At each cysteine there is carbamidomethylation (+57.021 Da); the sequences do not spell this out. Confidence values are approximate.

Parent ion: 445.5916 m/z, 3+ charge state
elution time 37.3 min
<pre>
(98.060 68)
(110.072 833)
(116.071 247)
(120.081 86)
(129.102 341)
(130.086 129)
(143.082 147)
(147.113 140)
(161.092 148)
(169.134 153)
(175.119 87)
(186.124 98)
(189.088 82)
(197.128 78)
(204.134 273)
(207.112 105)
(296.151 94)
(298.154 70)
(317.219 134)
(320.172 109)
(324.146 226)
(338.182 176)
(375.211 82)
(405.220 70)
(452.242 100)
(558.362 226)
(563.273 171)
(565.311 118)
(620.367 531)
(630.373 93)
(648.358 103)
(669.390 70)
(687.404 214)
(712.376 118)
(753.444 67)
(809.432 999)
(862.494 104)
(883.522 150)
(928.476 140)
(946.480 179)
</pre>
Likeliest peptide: HWKPVELGALGK 0.99
PTMs: none; Molecular formula: C63H99N17O15; Calculated mass: 1333.7507 Da; Explained intensity: 50%; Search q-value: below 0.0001; Protein match: Pyruvate decarboxylase (SMACR_04539, A0A8S8ZR47); Residues: 213-224; Protein's organism: Sordaria macrospora; Order not fixed by the main ion series: H1-W2, P4-V5, L7-A9
Peak assignments:
110.072 Imm-H
129.102 y1-H2O
130.086 y1-NH3
147.113 y1
186.124 y2-H2O
204.134 y2
296.151 a2
317.219 y3
324.146 b2
452.242 b3
558.362 y6
620.367 a5
648.358 b5
669.390 y7-H2O
687.404 y7
883.522 y9

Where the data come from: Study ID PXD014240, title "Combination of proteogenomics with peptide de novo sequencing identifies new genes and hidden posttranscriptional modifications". Sample source (organism): Sordaria macrospora. Digestion of the proteins employed trypsin.